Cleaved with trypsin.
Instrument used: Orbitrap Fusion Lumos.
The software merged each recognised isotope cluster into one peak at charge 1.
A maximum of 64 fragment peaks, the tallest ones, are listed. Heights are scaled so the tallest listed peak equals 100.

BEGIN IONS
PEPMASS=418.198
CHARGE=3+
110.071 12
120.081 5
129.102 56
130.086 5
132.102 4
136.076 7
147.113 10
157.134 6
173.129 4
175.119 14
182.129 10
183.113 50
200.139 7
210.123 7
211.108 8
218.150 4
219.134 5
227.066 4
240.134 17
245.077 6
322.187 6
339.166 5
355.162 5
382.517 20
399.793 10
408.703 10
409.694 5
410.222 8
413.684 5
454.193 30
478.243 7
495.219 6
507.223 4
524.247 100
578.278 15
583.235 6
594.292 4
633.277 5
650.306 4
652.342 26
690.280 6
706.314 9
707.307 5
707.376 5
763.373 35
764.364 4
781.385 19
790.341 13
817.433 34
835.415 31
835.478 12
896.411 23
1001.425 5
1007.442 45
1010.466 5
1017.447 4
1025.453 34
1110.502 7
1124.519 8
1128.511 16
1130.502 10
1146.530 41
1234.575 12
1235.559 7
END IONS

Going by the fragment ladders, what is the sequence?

A neutral mass of 1251.572 Da follows from the precursor at m/z 418.198 with charge 3+.

We read the y series from the C-terminus, starting from water plus a proton (19.018):
y1 175.119: +156.101 = R
y2 322.187: +147.068 = F
y4 524.247: +202.060 = a gap that may be A + M, or D + S (this step gives no order)
y5 652.342: +128.095 = K
y6 781.385: +129.043 = E
y7 896.411: +115.026 = D
y8 1025.453: +129.042 = E
y9 1124.519: +99.066 = V
Subtracting the last y ion from MH+: 128.06 = Q

Putting the steps together: QVEDEK{202.060}FR. This is not a full sequence.

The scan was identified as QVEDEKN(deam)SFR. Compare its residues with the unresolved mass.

202.060 = N(deam)S (calculated 202.059)
The peptide's calculated mass is 1251.573 Da.

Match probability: 90%
Fragment annotation:
  175.119 y1+
  322.187 y2+
  524.247 y4+
  652.342 y5+
  781.385 y6+
  896.411 y7+
  1025.453 y8+
  1124.519 y9+
  507.223 y4-NH3+
  763.373 y6-H2O+
  764.364 y6-NH3+
  1007.442 y8-H2O+
  210.123 b2-H2O+
  211.108 b2-NH3+
  339.166 b3-H2O+
  454.193 b4-H2O+
  583.235 b5-H2O+
  413.684 b7-H2O++
  200.139 a2+
  227.066 int(ED-H2O)
  245.077 int(ED)
  120.081 imm F